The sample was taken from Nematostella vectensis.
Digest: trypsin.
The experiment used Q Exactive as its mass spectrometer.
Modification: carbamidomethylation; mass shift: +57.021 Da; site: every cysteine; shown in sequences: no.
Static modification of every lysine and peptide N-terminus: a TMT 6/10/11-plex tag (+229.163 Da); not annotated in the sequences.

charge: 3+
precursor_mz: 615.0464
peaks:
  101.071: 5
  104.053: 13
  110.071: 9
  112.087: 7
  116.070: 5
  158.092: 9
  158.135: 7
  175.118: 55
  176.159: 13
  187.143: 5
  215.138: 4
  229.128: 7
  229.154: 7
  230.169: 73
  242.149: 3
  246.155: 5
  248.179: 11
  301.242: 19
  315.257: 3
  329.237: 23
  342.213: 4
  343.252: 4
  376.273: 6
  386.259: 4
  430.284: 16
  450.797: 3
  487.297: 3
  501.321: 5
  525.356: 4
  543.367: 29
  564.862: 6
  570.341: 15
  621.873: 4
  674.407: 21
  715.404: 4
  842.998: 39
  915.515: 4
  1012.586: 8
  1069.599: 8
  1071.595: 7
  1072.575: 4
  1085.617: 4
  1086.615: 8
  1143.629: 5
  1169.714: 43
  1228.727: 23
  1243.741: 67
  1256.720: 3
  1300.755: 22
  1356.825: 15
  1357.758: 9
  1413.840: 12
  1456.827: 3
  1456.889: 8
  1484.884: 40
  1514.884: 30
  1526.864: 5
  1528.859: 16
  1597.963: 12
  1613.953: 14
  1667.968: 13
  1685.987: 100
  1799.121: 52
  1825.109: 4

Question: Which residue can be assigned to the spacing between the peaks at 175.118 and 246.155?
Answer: The peaks are 71.037 apart, matching alanine (A) with residue mass 71.037.

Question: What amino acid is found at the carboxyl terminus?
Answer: R = arginine.

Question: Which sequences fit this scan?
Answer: VTIMPKDIQLAR
Assignment confidence: near certain

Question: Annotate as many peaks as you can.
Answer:
101.071	imm Q
104.053	imm M
112.087	imm R-17
158.092	y(1)-17
175.118	y(1)
187.143	internal-TI-28
215.138	internal-TI
229.128	y(2)-17
230.169	intact tag
242.149	internal-IQ
246.155	y(2)
301.242	a(1)
329.237	b(1)
342.213	y(3)-17
430.284	b(2)
487.297	y(4)
525.356	b(3)-18
543.367	b(3)
564.862	b(6)(2+)
570.341	internal-PKD
674.407	b(4)
715.404	y(6)
1169.714	y(8)
1243.741	b(7)
1300.755	y(9)
1356.825	b(8)
1413.840	y(10)
1456.889	a(9)
1484.884	b(9)
1514.884	y(11)
1597.963	b(10)